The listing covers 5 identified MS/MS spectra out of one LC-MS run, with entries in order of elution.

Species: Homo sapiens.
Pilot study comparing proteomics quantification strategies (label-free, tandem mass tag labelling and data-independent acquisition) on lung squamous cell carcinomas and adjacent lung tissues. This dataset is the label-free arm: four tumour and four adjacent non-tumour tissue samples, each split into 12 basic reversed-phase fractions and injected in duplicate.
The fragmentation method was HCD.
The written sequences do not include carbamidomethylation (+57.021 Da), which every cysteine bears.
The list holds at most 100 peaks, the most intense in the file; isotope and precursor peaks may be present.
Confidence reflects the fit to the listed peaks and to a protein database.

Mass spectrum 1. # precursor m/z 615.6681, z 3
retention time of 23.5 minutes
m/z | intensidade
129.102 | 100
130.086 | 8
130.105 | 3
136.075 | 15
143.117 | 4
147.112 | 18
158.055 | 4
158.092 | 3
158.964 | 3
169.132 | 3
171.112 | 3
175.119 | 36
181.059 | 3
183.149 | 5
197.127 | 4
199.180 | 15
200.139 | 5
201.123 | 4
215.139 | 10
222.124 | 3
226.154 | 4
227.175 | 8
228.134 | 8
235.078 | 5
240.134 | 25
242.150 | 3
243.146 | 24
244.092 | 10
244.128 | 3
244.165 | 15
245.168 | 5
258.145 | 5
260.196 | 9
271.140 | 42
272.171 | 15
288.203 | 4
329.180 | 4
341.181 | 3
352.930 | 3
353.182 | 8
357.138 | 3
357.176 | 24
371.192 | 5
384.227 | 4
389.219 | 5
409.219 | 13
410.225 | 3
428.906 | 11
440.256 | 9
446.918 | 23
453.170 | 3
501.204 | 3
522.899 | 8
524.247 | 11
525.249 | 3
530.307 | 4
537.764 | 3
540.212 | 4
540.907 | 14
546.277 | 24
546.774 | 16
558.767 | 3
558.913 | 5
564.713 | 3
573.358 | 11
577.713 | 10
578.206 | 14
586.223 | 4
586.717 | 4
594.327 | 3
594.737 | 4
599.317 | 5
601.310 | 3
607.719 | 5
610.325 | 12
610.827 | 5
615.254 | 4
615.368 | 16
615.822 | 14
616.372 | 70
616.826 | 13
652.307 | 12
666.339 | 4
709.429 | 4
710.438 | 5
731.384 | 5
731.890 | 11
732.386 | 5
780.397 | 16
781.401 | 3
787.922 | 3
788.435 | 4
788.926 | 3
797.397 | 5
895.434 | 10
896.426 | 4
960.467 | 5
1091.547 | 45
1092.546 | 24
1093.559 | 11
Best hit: (+43.01)-GGLILEKPVDKQDAYR
P(correct): 0.99
Ions assigned: Y immonium (136.08), b2+ (158.06), y1-NH3+ (158.09), y1+ (175.12), a3+ (243.15), b3+ (271.14), b4+ (384.23), y3+ (409.22), y3+ 13C (410.23), y4+ (524.25), y4+ 13C (525.25), y9-NH3++ (537.76), y9++ (546.28), y9++ 13C (546.77), y10-H2O++ (601.31), y10++ (610.33), y10++ 13C (610.83), y5+ (652.31), y11-NH3++ (666.34), y12++ (731.38), y6+ (780.40), y6+ 13C (781.40), y13++ (787.92), y7+ (895.43), y9+ (1091.55), y9+ 13C (1092.55), y9+ 13C2 (1093.56)

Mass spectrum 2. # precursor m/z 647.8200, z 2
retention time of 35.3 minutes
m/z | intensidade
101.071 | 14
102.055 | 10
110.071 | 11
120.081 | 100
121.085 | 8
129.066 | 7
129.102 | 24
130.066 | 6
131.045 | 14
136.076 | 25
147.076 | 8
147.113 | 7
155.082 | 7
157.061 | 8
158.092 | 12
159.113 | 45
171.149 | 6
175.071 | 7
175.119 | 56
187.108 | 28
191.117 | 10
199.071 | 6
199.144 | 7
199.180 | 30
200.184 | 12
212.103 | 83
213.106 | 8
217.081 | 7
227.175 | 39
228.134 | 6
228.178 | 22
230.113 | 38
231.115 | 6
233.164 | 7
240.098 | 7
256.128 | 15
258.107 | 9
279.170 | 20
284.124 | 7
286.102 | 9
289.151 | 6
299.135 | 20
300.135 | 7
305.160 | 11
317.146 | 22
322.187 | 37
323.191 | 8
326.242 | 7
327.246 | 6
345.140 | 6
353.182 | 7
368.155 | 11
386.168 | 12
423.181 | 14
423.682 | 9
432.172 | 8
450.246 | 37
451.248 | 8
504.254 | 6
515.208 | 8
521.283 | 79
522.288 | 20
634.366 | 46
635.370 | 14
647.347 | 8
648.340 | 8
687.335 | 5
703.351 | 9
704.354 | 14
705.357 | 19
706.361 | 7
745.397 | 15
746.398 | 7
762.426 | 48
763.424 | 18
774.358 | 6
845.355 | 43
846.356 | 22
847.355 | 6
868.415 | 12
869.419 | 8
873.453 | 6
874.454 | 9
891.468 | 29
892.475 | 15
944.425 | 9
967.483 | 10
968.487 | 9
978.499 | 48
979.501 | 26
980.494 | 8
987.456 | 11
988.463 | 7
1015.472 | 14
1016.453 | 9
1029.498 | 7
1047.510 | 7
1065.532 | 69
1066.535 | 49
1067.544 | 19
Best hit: (+43.01)-SVSSEQLAQFR
P(correct): 0.99
Ions assigned: Q immonium (101.07), E immonium (102.06), F immonium (120.08), F immonium 13C (121.09), b1+ (131.05), internal SS-CO (147.08), internal SS-H2O (157.06), y1-NH3+ (158.09), internal VS-CO (159.11), internal SS (175.07), y1+ (175.12), internal VS (187.11), internal SE-H2O (199.07), b2-H2O+ (212.10), b2-H2O+ 13C (213.11), internal SE (217.08), b2+ (230.11), b2+ 13C (231.12), internal EQ-H2O (240.10), internal EQ (258.11), a3+ (289.15), b3-H2O+ (299.14), b3-H2O+ 13C (300.14), y2-NH3+ (305.16), b3+ (317.15), y2+ (322.19), y2+ 13C (323.19), internal SEQ (345.14), b4-H2O+ (386.17), internal SSEQ (432.17), y3+ (450.25), y3+ 13C (451.25), y4-NH3+ (504.25), b5-H2O+ (515.21), y4+ (521.28), y4+ 13C (522.29), y5+ (634.37), y5+ 13C (635.37), y6-NH3+ (745.40), y6-NH3+ 13C (746.40), y6+ (762.43), y6+ 13C (763.42), b7+ (774.36), y7-H2O+ (873.45), y7+ (891.47), y7+ 13C (892.48), y8+ (978.50), y8+ 13C (979.50), y9+ (1065.53), y9+ 13C (1066.54), y9+ 13C2 (1067.54)

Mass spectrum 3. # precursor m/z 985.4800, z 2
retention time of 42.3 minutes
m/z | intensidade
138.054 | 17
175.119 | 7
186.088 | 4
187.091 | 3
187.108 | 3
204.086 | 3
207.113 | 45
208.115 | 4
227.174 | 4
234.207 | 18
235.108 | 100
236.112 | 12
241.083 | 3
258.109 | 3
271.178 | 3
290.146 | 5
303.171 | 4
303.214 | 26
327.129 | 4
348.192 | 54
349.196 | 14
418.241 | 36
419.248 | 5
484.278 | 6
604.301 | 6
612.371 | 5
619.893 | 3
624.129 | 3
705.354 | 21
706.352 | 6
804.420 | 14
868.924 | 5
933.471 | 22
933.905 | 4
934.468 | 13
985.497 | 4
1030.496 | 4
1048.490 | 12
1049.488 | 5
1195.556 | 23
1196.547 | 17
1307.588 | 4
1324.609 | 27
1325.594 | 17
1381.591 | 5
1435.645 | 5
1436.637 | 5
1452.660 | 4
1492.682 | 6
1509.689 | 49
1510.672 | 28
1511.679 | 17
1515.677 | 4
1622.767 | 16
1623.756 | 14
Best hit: SFILGQEFDEVTADDRK
P(correct): 0.99
Ions assigned: internal GQ (186.09), a2+ (207.11), a2+ 13C (208.12), internal IL (227.17), b2+ (235.11), b2+ 13C (236.11), internal QE (258.11), y2+ (303.21), b3+ (348.19), b3+ 13C (349.20), y3+ (418.24), y3+ 13C (419.25), y5+ (604.30), y6+ (705.35), y6+ 13C (706.35), y7+ (804.42), y8+ (933.47), y8+ 13C (934.47), y9+ (1048.49), y9+ 13C (1049.49), y10+ (1195.56), y11-NH3+ (1307.59), y11+ (1324.61), y12-NH3+ (1435.65), y12-NH3+ 13C (1436.64), y12+ (1452.66), y13+ (1509.69), y14+ (1622.77)

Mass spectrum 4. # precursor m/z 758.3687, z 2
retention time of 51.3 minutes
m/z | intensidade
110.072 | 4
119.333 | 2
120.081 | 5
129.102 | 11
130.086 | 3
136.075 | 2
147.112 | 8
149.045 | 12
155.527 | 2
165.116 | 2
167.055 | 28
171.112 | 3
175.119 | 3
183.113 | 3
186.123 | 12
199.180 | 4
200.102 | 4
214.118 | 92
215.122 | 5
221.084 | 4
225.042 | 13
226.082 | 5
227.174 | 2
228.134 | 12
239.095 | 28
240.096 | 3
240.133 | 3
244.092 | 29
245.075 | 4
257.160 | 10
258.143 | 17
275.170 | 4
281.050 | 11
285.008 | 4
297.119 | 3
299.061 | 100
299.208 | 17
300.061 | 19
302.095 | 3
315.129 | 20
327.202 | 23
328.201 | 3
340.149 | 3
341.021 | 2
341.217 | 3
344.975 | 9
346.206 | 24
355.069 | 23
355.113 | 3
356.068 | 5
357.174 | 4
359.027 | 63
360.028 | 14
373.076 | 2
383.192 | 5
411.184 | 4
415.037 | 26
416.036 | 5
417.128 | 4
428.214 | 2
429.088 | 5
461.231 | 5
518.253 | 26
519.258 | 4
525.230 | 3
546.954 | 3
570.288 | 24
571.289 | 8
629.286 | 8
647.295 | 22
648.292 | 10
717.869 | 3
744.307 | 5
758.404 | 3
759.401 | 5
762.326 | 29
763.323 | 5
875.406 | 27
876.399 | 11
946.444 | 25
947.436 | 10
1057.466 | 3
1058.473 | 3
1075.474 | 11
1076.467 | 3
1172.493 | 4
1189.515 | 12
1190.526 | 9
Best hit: (+43.01)-GLINEALDEGDAQK
P(correct): 0.99
Ions assigned: y1-H2O+ (129.10), y1-NH3+ (130.09), y1+ (147.11), a2+ (186.12), internal LI-CO (199.18), internal AQ (200.10), b2+ (214.12), b2+ 13C (215.12), internal NE-H2O (226.08), internal LI (227.17), internal IN (228.13), internal NE (244.09), internal DE (245.08), y2-H2O+ (257.16), y2-NH3+ (258.14), y2+ (275.17), internal NEA-H2O (297.12), a3+ (299.21), internal DEG (302.10), internal NEA (315.13), b3+ (327.20), internal LIN (341.22), y3+ (346.21), internal INE (357.17), internal INEA (428.21), y4+ (461.23), y5+ (518.25), y5+ 13C (519.26), b5+ (570.29), b5+ 13C (571.29), y6-H2O+ (629.29), y6+ (647.30), y7-H2O+ (744.31), y7+ (762.33), y7+ 13C (763.32), y8+ (875.41), y9+ (946.44), y10-H2O+ (1057.47), y10-NH3+ (1058.47), y10+ (1075.47), y11-NH3+ (1172.49), y11+ (1189.52), y11+ 13C (1190.53)

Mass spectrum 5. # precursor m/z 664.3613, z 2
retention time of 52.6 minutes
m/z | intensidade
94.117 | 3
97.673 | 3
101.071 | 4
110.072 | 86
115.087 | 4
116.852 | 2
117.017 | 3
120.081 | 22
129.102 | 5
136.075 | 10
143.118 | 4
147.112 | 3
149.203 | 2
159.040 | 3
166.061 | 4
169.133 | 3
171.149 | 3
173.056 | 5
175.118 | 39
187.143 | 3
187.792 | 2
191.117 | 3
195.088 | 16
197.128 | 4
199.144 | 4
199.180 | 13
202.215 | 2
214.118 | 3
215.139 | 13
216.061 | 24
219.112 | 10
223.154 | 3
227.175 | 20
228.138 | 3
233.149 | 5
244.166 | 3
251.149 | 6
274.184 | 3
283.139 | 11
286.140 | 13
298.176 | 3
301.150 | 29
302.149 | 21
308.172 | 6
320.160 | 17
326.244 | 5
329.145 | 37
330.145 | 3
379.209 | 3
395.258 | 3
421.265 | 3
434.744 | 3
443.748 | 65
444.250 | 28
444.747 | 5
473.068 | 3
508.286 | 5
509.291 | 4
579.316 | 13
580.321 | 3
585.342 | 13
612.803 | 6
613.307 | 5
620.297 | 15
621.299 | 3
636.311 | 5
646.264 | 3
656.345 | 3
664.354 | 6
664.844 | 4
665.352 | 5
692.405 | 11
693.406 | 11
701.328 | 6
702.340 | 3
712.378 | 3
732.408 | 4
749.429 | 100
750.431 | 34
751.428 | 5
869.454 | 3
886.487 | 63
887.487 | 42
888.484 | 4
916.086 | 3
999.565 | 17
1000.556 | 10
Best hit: (+43.01)-N(+0.98)GLIHGIASFVR
P(correct): 0.99
Ions assigned: H immonium (110.07), F immonium (120.08), b1+ (159.04), y1+ (175.12), internal HG (195.09), internal LI-CO (199.18), b2+ (216.06), internal IH-CO (223.15), internal LI (227.18), internal IH (251.15), y2+ (274.18), a3+ (301.15), internal IHG (308.17), b3+ (329.15), internal HGIA (379.21), y8-H2O++ (434.74), y8++ (443.75), y8++ 13C (444.25), y8++ 13C2 (444.75), y4+ (508.29), y11++ (585.34), b6+ (636.31), precursor++ (664.35), y6+ (692.41), y7-NH3+ (732.41), y7+ (749.43), y7+ 13C (750.43), y7+ 13C2 (751.43), y8-NH3+ (869.45), y8+ (886.49), y8+ 13C (887.49), y8+ 13C2 (888.48), y9+ (999.57)